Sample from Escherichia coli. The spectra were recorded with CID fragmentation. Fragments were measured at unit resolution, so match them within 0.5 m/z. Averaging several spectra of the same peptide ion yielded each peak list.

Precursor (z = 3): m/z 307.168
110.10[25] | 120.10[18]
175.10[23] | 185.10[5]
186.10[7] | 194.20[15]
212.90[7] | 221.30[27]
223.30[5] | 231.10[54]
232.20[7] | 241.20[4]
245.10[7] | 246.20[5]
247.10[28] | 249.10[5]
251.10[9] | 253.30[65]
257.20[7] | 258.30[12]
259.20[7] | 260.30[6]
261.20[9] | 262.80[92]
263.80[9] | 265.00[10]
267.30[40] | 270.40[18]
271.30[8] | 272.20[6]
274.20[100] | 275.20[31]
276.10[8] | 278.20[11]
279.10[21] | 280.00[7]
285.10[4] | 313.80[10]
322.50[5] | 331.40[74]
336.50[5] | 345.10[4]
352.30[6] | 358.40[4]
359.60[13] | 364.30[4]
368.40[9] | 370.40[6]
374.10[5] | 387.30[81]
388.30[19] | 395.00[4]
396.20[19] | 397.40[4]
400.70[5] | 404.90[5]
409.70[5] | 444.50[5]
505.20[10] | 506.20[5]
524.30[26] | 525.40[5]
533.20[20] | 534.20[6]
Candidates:
#1 Q(pyro)FHHLVR (0.99)
Explained intensity: 59%
Cleavages seen: 5 of 6
Organism: Escherichia coli
Annotated peaks:
110.10[25] "H immonium" | 120.10[18] "F immonium"
175.10[23] "y1" | 185.10[5] "n/a"
186.10[7] "n/a" | 194.20[15] "y3²⁺"
212.90[7] "n/a" | 221.30[27] "n/a"
223.30[5] "n/a" | 231.10[54] "a2"
232.20[7] "n/a" | 241.20[4] "n/a"
245.10[7] "n/a" | 246.20[5] "n/a"
247.10[28] "n/a" | 249.10[5] "n/a"
251.10[9] "n/a" | 253.30[65] "n/a"
257.20[7] "y2-NH3" | 258.30[12] "b4-H2O²⁺"
259.20[7] "n/a" | 260.30[6] "n/a"
261.20[9] "n/a" | 262.80[92] "y4²⁺"
263.80[9] "n/a" | 265.00[10] "n/a"
267.30[40] "b4²⁺" | 270.40[18] "n/a"
271.30[8] "n/a" | 272.20[6] "n/a"
274.20[100] "y2" | 275.20[31] "n/a"
276.10[8] "n/a" | 278.20[11] "n/a"
279.10[21] "n/a" | 280.00[7] "n/a"
285.10[4] "n/a" | 313.80[10] "n/a"
322.50[5] "n/a" | 331.40[74] "y5²⁺"
336.50[5] "n/a" | 345.10[4] "n/a"
352.30[6] "n/a" | 358.40[4] "n/a"
359.60[13] "n/a" | 364.30[4] "n/a"
368.40[9] "n/a" | 370.40[6] "n/a"
374.10[5] "n/a" | 387.30[81] "y3"
388.30[19] "y3 M+1" | 395.00[4] "n/a"
396.20[19] "b3" | 397.40[4] "b3 M+1"
400.70[5] "n/a" | 404.90[5] "n/a"
409.70[5] "n/a" | 444.50[5] "n/a"
505.20[10] "n/a" | 506.20[5] "n/a"
524.30[26] "y4" | 525.40[5] "y4 M+1"
533.20[20] "b4" | 534.20[6] "b4 M+1"